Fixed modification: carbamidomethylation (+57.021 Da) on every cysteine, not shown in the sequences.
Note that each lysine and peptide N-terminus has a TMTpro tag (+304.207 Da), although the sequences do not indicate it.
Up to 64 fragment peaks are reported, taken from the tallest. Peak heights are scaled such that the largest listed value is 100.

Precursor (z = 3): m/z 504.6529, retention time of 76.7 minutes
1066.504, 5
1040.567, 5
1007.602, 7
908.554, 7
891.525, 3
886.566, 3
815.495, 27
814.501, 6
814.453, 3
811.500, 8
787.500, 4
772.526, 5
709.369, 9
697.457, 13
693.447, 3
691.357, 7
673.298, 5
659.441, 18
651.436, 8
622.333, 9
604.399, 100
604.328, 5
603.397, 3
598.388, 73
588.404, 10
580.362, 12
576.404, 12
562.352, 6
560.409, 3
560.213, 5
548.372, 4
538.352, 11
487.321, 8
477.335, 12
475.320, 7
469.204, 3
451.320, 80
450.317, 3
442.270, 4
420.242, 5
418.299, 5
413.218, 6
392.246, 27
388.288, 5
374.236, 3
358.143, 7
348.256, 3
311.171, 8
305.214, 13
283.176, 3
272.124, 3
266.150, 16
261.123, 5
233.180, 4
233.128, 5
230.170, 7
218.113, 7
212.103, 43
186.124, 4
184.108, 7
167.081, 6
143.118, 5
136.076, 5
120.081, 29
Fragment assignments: 451.320: y1, 598.388: y2, 697.457: y3, 811.500: y4, 908.554: y5, 392.246: b1, 604.399: b3, 815.495: b5, 891.525: y5-NH3, 487.321: b2-H2O, 477.335: a2, 576.404: a3, 787.500: a5, 184.108: int. PN-CO, 212.103: int. PN, 311.171: int. VPN, 120.081: imm(F), 305.214: intact tag
Matches:
  SIVPNVFK (99%)
Chemical formula: C59[13C]14H120N12[15N]4O17; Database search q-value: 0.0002; Protein: Ubiquitin carboxyl-terminal hydrolase 11 (Usp11, Q5D006); Residues: 324-331; Protein's organism: Rattus norvegicus; Observed mass: 1510.937 Da; Residues whose order the peaks leave open: I2-V3

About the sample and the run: Source species: Rattus norvegicus. Enzymatic digestion was performed using trypsin. The mass spectrometer was Q Exactive HF.